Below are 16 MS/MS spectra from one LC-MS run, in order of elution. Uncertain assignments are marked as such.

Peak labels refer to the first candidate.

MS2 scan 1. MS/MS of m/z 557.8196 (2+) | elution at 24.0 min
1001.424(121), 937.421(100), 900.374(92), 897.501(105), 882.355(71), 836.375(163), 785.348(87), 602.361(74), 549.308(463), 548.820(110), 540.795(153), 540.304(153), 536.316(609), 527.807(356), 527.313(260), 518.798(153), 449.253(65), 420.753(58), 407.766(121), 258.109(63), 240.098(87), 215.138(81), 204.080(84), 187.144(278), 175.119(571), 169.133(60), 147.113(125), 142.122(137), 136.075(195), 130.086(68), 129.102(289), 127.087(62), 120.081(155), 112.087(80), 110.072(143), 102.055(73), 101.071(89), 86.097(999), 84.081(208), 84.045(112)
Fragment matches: none
Match: not identified

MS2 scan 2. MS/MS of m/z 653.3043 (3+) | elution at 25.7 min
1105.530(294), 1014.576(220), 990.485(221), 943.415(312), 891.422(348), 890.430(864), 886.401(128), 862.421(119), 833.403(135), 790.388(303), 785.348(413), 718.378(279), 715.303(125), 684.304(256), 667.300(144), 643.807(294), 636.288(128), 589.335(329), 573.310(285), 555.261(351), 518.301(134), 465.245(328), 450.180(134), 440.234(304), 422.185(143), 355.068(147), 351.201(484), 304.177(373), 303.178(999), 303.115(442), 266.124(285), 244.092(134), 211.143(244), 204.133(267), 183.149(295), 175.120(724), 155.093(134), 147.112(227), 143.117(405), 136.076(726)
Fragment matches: 175.12: y1 +R, 440.23: y3 +QH, 555.26: y4 +D, 684.30: y5 +E, 785.35: y6 +T, 886.40: y7 +T, 943.42: y8 +G, 715.30: y12++, 143.12: a2
Match: AVPLM[+15.9949]NENEGTTEDQHR as its M+1 isotope
Conf.: 0.90

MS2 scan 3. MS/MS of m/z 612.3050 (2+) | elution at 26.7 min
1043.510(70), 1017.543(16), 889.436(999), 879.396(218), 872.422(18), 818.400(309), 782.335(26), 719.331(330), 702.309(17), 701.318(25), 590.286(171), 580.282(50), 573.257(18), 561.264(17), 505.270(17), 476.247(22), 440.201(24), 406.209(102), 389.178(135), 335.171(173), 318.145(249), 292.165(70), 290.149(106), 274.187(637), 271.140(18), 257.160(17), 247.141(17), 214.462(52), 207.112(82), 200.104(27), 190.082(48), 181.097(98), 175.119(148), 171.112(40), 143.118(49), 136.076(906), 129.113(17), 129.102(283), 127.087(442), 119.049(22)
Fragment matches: 175.12: y1 +R, 274.19: y2 +V, 476.25: y4 +SD, 590.29: y5 +N, 719.33: y6 +E, 818.40: y7 +V, 889.44: y8 +A, 335.17: b2 +YK[+43.0058], 406.21: b3 +A, 257.16: y2-NH3, 573.26: y5-NH3, 701.32: y6-H2O, 702.31: y6-NH3, 1043.51: y9-NH3, 318.15: b2-NH3, 389.18: b3-NH3, 143.12: internal-AV-CO, 171.11: internal-AV, 129.11: immonium R, 136.08: immonium Y
Match: YK[+43.0058]AVENSDVR
Conf.: 0.85

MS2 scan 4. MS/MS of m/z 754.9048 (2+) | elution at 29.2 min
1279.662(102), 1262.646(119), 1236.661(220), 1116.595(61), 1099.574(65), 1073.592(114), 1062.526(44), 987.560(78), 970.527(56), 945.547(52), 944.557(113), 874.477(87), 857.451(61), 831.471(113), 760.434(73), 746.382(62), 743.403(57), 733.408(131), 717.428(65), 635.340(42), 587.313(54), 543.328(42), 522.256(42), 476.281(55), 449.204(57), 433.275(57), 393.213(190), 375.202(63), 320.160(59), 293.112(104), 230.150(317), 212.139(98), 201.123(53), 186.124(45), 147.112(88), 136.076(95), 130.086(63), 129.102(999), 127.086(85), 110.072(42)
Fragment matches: 147.11: y1 +K, 476.28: y4 +TGK[+43.0058], 760.43: y7 +GVQ, 874.48: y8 +N, 987.56: y9 +L, 1116.60: y10 +E, 1279.66: y11 +Y, 230.15: b2 +TK, 393.21: b3 +Y, 522.26: b4 +E, 635.34: b5 +L, 375.20: b6++ +N, 129.10: y1-H2O, 130.09: y1-NH3, 587.31: y5-NH3, 743.40: y7-NH3, 857.45: y8-NH3, 970.53: y9-NH3, 1099.57: y10-NH3, 1262.65: y11-NH3, 212.14: b2-H2O, 746.38: parent-NH3++, 293.11: internal-YE, 136.08: immonium Y
Match: TKYELNGVQTGK[+43.0058]K
Conf.: 0.30

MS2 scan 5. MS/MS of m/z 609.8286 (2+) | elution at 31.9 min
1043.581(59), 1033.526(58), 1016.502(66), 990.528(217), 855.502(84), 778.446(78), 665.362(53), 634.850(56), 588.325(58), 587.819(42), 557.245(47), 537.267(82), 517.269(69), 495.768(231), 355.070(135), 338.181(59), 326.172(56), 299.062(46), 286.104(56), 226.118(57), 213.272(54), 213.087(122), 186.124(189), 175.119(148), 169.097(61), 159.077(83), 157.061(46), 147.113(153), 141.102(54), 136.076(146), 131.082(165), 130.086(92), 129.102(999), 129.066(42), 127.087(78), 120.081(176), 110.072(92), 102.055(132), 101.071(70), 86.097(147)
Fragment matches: none
Match: no confident match

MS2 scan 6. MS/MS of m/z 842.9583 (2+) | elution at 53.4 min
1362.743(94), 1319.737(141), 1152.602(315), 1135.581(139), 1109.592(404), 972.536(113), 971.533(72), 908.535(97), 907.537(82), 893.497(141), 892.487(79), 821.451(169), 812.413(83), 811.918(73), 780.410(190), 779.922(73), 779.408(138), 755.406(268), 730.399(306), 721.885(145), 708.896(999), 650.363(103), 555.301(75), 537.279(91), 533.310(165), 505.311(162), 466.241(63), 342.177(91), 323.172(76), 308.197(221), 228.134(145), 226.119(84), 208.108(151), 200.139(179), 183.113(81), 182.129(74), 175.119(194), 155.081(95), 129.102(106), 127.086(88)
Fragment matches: 175.12: y1 +R, 755.41: y7, 1152.60: y10 +PEK[+43.0058], 1362.74: y12 +PL, 730.40: y13++ +P, 155.08: b2 +GP, 226.12: b3 +A, 323.17: b4 +P, 533.31: b6 +PL, 1135.58: y10-NH3, 721.89: y13-NH3++, 208.11: b3-H2O, 127.09: a2, 505.31: a6, 308.20: internal-PPL
Match: GPAPPLPEK[+43.0058]PPSVAER
Conf.: 0.25

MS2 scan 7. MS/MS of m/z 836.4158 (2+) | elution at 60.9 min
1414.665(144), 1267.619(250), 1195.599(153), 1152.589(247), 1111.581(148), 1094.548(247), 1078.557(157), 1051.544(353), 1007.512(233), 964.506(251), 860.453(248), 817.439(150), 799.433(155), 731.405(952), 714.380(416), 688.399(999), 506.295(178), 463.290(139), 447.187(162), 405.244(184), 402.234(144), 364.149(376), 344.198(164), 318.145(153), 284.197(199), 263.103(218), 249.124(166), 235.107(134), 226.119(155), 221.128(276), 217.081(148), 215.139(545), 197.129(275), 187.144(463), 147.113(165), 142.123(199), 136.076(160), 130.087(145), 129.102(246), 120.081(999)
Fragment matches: 147.11: y1 +K, 405.24: y3 +SK[+43.0058], 506.30: y4 +T, 731.41: y6 +PQ, 860.45: y7 +E, 1007.51: y8 +F, 1094.55: y9 +S, 1195.60: y10 +T, 215.14: b2 +LT, 129.10: y1-H2O, 130.09: y1-NH3, 714.38: y6-NH3, 197.13: b2-H2O, 344.20: b3-H2O, 187.14: a2, 217.08: internal-DT, 221.13: internal-TF-CO, 226.12: internal-PQ, 235.11: internal-SF, 249.12: internal-TF, 263.10: internal-FD, 364.15: internal-TFD, 120.08: immonium F
Match: LTFDTSFEPQTSK[+43.0058]K
Conf.: 0.90

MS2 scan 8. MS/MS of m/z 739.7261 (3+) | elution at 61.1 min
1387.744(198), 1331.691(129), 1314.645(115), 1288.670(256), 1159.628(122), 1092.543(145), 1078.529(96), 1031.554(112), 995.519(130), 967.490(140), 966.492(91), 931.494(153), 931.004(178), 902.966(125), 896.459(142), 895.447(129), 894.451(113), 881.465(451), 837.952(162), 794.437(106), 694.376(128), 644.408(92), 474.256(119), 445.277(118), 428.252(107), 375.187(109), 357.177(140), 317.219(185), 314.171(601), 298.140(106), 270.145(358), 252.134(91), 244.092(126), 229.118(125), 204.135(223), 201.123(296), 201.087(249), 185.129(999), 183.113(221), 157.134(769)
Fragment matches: none
Match: no confident match

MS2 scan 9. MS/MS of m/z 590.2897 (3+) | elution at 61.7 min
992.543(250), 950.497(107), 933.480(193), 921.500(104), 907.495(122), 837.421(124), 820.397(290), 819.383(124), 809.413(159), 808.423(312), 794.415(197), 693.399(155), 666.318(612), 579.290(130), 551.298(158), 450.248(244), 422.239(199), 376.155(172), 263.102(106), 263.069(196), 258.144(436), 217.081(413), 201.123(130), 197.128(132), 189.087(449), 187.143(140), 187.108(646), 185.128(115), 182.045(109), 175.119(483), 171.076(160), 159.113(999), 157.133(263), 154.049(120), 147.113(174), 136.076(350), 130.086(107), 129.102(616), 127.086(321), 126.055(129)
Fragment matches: 175.12: y1 +R, 450.25: y3 +FQ, 579.29: y4 +E, 666.32: y5 +S, 837.42: y6 +K[+43.0058], 950.50: y7 +I, 217.08: b2 +SE, 820.40: y6-NH3, 933.48: y7-NH3, 189.09: a2, 376.16: internal-IDM[+15.9949]
Match: SEIDM[+15.9949]VQIK[+43.0058]SEFQR
Conf.: 0.90

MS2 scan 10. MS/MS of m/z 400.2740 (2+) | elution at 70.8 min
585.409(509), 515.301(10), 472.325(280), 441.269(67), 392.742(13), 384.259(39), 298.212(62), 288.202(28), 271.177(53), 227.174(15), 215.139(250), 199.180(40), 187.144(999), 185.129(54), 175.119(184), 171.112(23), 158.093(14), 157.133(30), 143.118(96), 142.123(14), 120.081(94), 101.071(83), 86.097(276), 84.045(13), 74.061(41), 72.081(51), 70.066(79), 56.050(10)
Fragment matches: 175.12: y1 +R, 288.20: y2 +L, 472.33: y4 +AL, 585.41: y5 +L, 215.14: b2 +TL, 158.09: y1-NH3, 271.18: y2-NH3, 384.26: y3-NH3, 74.06: a1, 187.14: a2, 157.13: internal-LA-CO, 185.13: internal-LA, 199.18: internal-LL-CO, 227.17: internal-LL, 298.21: internal-LLA, 86.10: immonium L/I
Match: TLLALLR
Conf.: 0.95

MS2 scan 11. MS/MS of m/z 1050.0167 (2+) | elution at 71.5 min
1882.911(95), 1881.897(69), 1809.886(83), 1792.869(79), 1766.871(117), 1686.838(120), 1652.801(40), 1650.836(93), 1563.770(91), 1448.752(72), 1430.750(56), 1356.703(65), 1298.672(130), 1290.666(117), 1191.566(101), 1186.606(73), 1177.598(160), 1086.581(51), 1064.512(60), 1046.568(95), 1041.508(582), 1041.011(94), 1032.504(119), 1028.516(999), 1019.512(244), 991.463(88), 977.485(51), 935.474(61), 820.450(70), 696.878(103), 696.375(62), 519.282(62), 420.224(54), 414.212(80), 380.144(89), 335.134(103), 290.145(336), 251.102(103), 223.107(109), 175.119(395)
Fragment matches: 175.12: y1 +R, 519.28: y5, 820.45: y8 +TTV, 935.47: y9 +D, 1064.51: y10 +E, 1177.60: y11 +L, 1290.67: y12 +I, 696.38: y13++ +T, 1448.75: y14 +G, 1563.77: y15 +D, 1650.84: y16 +S, 335.13: b3 +YGN, 1430.75: y14-H2O, 1041.01: parent-NH3++, 696.88: y13++ iso1, 1041.51: parent-NH3++ iso1
Match: YGNISDGTILEDTTVTVSGR as its M+1 isotope
Conf.: 0.98

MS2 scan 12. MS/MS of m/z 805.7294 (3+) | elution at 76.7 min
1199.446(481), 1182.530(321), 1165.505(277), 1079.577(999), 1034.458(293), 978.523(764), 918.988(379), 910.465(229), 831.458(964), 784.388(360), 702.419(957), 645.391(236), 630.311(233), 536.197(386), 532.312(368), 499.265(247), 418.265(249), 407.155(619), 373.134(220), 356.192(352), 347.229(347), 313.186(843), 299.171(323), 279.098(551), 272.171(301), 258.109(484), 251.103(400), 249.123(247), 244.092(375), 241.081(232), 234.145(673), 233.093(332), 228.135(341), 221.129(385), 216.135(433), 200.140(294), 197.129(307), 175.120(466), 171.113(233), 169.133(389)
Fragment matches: 234.15: y2 +SK, 347.23: y3 +I, 418.27: y4 +A, 532.31: y5 +N, 645.39: y6 +L, 702.42: y7 +G, 831.46: y8 +E, 978.52: y9 +F, 1079.58: y10 +T, 784.39: y13++ +WMK[+43.0058], 279.10: b2 +YD, 407.16: b3 +Q, 536.20: b4 +E, 1034.46: b8, 1165.51: b9 +M, 216.14: y2-H2O, 251.10: a2, 171.11: internal-GL, 200.14: internal-LN-CO, 221.13: internal-TF-CO, 228.14: internal-LN, 244.09: internal-DQ, 249.12: internal-TF, 258.11: internal-QE, 299.17: internal-LNA, 313.19: internal-PSK, 356.19: internal-GLNA, 373.13: internal-DQE, 499.27: internal-PSKW, 630.31: internal-PSKWM
Match: YDQEPSKWMK[+43.0058]TFEGLNAISK
Conf.: 0.90

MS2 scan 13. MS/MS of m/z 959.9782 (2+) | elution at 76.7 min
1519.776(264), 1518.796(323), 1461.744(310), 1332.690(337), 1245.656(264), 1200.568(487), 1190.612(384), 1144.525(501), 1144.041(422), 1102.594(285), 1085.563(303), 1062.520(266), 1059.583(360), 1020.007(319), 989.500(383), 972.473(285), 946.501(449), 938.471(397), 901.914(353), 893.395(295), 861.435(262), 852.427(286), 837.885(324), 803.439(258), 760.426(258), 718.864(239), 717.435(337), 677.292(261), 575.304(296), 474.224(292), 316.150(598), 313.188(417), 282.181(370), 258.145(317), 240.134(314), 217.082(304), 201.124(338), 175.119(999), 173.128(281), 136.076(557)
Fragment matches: none
Match: unidentified

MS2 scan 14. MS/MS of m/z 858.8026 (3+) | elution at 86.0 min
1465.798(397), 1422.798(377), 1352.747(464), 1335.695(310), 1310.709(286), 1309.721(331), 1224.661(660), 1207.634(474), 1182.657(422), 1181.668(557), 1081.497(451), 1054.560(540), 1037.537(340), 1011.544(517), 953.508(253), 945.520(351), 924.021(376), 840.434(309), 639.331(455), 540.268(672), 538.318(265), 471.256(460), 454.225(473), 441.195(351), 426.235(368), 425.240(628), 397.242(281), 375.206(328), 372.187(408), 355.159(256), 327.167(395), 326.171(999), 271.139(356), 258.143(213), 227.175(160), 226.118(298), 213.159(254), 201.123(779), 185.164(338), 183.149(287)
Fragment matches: 840.43: y6, 953.51: y7 +L, 1054.56: y8 +T, 1224.66: y10 +GI, 1352.75: y11 +Q, 1465.80: y12 +I, 945.52: y16++, 201.12: b2 +SL, 258.14: b3 +G, 372.19: b4 +N, 471.26: b5 +V, 1037.54: y8-NH3, 1207.63: y10-NH3, 1335.70: y11-NH3, 355.16: b4-NH3, 454.23: b5-NH3, 185.16: internal-VI-CO, 213.16: internal-VI, 271.14: internal-GNV, 326.17: internal-DPL, 425.24: internal-VDPL, 441.20: internal-DPLD, 538.32: internal-PLDVI
Match: SLGNVVDPLDVIQGITLEDLHK[+43.0058]R
Conf.: 0.90

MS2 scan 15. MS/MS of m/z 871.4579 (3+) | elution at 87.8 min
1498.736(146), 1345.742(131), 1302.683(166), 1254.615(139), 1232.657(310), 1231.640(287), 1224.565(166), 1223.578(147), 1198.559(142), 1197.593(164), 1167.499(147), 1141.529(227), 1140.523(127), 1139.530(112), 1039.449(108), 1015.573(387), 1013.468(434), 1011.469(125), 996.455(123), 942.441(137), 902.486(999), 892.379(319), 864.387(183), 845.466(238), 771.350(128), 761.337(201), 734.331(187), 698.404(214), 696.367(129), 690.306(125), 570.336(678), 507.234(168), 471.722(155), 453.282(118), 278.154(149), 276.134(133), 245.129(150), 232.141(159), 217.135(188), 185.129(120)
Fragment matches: 232.14: y2 +GR, 570.34: y5 +PLQ, 698.40: y6 +Q, 845.47: y7 +F, 902.49: y8 +G, 1015.57: y9 +I, 1231.64: y11 +SE, 1302.68: y12 +A, 185.13: b2 +AI, 453.28: b4 +PK[+43.0058], 1197.59: b11, 276.13: internal-FQ, 696.37: internal-PK[+43.0058]ALDQ
Match: AIPK[+43.0058]ALDQMDALASEIGFQPLQGR
Conf.: 0.40

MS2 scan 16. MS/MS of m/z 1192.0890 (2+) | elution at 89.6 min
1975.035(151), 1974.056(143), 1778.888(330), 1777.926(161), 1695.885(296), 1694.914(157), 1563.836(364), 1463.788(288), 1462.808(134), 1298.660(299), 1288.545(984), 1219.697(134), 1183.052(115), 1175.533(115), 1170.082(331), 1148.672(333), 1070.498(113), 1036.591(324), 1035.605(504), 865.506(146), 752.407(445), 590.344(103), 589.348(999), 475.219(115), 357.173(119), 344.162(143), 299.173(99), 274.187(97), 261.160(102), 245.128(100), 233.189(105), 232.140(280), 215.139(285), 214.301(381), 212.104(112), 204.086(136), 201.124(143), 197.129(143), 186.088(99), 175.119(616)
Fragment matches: 175.12: y1 +R, 232.14: y2 +G, 589.35: y5 +PFI, 752.41: y6 +Y, 865.51: y7 +L, 1035.61: y9 +GL, 1148.67: y10 +L, 1219.70: y11 +A, 1462.81: y13 +NE, 1563.84: y14 +T, 1694.91: y15 +M, 1777.93: y16-CH4SO, 1974.06: y18-CH4SO, 1183.05: parent-NH3++, 197.13: internal-PV, 245.13: internal-PF, 261.16: internal-FI, 344.16: internal-PVM[+15.9949]
Match: SPC[+57.0215]PVM[+15.9949]MTNEALGLLYPFIGR as its M+1 isotope
Conf.: 0.85
Runners-up: SPC[+57.0215]PVMM[+15.9949]TNEALGLLYPFIGR as its M+1 isotope (confidence 0.10)
The peaks do not settle the modification site.

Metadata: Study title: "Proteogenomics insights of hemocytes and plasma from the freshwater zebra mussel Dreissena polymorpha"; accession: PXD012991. Organism(s): Dreissena polymorpha. Protease used: trypsin. Data were collected on Q Exactive.